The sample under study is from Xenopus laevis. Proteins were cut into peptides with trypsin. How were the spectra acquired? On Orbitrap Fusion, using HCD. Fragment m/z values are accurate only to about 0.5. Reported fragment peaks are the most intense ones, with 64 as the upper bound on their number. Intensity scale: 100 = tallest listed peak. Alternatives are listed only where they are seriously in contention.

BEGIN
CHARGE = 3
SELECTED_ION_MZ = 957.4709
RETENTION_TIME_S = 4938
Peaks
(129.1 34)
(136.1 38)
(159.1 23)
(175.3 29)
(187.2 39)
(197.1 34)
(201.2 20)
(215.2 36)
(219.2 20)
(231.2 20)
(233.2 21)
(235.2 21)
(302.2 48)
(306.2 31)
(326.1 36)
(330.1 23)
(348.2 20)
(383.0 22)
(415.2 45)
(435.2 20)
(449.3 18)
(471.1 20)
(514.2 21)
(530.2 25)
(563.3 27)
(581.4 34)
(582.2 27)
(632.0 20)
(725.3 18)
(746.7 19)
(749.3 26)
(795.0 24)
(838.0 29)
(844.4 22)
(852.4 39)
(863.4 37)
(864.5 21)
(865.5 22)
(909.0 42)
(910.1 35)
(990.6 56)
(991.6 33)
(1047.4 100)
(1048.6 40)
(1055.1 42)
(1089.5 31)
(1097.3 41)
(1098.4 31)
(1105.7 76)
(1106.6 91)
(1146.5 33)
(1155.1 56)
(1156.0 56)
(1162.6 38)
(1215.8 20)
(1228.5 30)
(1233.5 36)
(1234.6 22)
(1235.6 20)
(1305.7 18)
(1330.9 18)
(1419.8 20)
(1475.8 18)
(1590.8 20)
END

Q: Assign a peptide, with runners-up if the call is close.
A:
1. LTEAFVTEYLNNGNAADAINSVKEMR [99%]

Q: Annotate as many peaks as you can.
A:
175.3: y1+ +R
306.2: y2+ +M
435.2: y3+ +E
563.3: y4+ +K
749.3: y6+ +SV
863.4: y7+ +N
1047.4: y9+ +AI
1162.6: y10+ +D
1233.5: y11+ +A
1475.8: y14+ +GNA
852.4: y16++ +NN
909.0: y17++ +L
990.6: y18++ +Y
1055.1: y19++ +E
1105.7: y20++ +T
1155.1: y21++ +V
1228.5: y22++ +F
215.2: b2+ +LT
415.2: b4+ +EA
197.1: b2-H2O+
326.1: b3-H2O+
187.2: a2+
136.1: imm Y
864.5: y7+ isotope
1234.6: y11+ isotope

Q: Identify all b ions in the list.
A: b2 and b4.

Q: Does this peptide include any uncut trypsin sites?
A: n = 1; after K23.

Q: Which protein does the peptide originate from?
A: Eukaryotic translation initiation factor 4 gamma 2 (XELAEV_18021771mg, A0A974HML4), residues 647 to 672 (not unique: other genes encoding it, 3).